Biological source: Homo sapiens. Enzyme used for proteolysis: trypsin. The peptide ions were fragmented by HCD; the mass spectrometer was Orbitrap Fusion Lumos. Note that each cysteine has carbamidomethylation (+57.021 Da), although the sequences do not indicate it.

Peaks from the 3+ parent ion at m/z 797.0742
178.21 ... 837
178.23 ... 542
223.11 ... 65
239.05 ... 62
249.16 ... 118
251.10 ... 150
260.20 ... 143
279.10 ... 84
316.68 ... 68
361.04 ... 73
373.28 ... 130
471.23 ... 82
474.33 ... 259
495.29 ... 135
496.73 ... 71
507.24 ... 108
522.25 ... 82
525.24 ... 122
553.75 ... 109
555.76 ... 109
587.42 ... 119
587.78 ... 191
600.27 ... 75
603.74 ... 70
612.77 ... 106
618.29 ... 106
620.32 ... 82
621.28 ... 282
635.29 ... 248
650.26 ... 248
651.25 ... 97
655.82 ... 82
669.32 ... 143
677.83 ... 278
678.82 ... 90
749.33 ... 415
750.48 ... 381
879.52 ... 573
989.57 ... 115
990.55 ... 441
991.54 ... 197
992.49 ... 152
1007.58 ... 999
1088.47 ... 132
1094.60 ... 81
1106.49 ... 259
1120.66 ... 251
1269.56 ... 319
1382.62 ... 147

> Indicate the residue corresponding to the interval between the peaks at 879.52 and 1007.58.
The spacing comes out at 128.06. That corresponds to glutamine (Q), residue mass 128.06.

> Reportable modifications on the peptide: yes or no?
Yep: a diglycine remnant of ubiquitin on K7.

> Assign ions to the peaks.
223.11 -> a2 | 251.10 -> b2 | 260.20 -> y2 | 279.10 -> internal DY | 373.28 -> y3 | 474.33 -> y4 | 495.29 -> y8-H2O++ | 553.75 -> b8++ | 587.42 -> y5 | 635.29 -> b9++ | 650.26 -> b5 | 749.33 -> b6 | 750.48 -> y6 | 879.52 -> y7 | 989.57 -> y8-H2O | 990.55 -> y8-NH3 | 1007.58 -> y8 | 1088.47 -> b8-H2O | 1106.49 -> b8 | 1120.66 -> y9 | 1269.56 -> b9 | 1382.62 -> b10

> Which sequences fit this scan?
1) YSFHDVK(+114.04)DYIQEYLTLLK (very high, 99%)

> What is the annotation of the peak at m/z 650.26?
m/z: 650.26 | Ion: b5 | Description: the first 5 residues (YSFHD), charge 1+

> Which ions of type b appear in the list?
b2, b5, b6, b8, b9 and b10.

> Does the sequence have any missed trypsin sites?
No missed cleavages.